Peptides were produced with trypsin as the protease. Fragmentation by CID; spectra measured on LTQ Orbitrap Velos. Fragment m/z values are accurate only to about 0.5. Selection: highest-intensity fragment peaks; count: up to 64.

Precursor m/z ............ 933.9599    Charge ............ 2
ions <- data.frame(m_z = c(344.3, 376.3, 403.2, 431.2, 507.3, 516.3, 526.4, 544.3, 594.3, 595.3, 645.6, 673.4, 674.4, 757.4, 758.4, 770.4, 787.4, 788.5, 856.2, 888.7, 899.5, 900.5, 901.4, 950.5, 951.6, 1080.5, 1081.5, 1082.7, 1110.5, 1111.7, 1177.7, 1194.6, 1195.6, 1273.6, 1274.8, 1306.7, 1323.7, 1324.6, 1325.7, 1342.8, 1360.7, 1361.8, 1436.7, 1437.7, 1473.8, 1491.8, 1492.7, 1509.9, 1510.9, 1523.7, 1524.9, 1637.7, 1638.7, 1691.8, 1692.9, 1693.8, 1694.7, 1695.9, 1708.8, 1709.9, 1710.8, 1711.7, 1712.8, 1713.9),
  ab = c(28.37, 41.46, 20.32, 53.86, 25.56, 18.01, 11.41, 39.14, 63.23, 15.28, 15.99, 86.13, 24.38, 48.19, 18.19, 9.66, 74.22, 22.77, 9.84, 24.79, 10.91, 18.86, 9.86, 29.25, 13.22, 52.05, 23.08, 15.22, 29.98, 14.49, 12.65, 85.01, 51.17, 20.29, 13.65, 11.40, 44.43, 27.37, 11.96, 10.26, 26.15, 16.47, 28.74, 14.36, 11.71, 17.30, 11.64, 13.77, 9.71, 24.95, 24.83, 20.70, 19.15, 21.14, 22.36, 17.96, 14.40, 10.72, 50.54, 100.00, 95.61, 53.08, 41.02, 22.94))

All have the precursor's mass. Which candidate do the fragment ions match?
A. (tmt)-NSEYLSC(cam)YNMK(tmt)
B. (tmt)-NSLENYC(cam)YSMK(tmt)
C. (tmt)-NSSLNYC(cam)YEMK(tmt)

B - (tmt)-NSLENYC(cam)YSMK(tmt).

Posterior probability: 99%
Peaks accounted for: b1 (344.3), y1 (376.3), a2 (403.2), b2 (431.2), y2 (507.3), a3 (516.3), b3-H2O (526.4), b3 (544.3), y3 (594.3), y3 isotope (595.3), b4 (673.4), b4 isotope (674.4), y4 (757.4), y4 isotope (758.4), b5-NH3 (770.4), b5 (787.4), b5 isotope (788.5), b6 (950.5), b6 isotope (951.6), y6 (1080.5), y6 isotope (1081.5), b7 (1110.5), b7 isotope (1111.7), y7 (1194.6), y7 isotope (1195.6), b8 (1273.6), b8 isotope (1274.8), y8 (1323.7), y8 isotope (1324.6), b9 (1360.7), b9 isotope (1361.8), y9 (1436.7), y9 isotope (1437.7), y10 (1523.7), y10 isotope (1524.9)